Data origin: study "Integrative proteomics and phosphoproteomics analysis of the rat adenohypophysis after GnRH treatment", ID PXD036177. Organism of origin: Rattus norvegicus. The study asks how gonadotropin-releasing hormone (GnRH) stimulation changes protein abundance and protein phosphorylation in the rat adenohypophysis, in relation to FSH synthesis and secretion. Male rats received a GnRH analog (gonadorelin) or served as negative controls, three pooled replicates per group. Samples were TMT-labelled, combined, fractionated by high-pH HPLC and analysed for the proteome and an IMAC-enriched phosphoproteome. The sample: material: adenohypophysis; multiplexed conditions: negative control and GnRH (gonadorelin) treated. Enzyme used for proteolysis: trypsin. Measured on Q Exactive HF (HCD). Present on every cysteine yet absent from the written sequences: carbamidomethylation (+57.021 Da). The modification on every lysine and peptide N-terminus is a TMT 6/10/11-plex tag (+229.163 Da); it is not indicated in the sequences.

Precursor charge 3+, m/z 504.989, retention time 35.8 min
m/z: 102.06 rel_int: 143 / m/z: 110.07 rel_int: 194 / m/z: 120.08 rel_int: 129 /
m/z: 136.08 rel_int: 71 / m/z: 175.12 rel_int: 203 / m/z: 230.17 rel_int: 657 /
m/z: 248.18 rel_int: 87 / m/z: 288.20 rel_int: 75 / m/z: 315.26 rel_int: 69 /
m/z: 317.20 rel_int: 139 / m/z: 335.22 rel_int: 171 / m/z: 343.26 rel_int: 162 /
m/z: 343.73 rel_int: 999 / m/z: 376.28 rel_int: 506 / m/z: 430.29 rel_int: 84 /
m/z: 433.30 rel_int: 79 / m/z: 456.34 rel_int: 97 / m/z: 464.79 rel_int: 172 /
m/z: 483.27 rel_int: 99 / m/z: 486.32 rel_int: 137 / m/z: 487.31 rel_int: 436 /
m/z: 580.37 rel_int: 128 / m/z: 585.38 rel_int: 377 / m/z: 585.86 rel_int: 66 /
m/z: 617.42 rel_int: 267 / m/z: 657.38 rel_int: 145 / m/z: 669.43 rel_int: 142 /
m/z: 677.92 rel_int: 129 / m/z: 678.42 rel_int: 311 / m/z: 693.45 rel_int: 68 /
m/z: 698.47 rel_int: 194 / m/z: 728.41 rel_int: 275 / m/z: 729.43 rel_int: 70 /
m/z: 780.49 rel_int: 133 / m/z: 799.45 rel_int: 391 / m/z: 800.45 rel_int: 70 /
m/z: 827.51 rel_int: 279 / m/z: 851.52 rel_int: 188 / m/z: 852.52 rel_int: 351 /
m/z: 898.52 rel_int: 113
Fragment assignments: y1 +R 175.12 | y4²⁺ +PGK 343.73 | y6²⁺ +IE 464.79 | y8²⁺ +LE 585.86 | b1 +L 343.26 | b2 +L 456.34 | b3 +E 585.38 | b4 +I 698.47 | b5 +E 827.51 | y4-NH3 669.43 | y4-NH3²⁺ 335.22 | a1 315.26 | E immonium 102.06 | intact tag 230.17
Ranking: {"LLEIEPGKR": 0.99}
Mods: only the fixed ones
Molecular formula: C63[13C]8H123N15[15N]2O18
Explained intensity: 44%
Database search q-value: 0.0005
Protein: small monomeric GTPase (Rab39a, D3ZZP2)
Location: 53-61
Protein's organism: Rattus norvegicus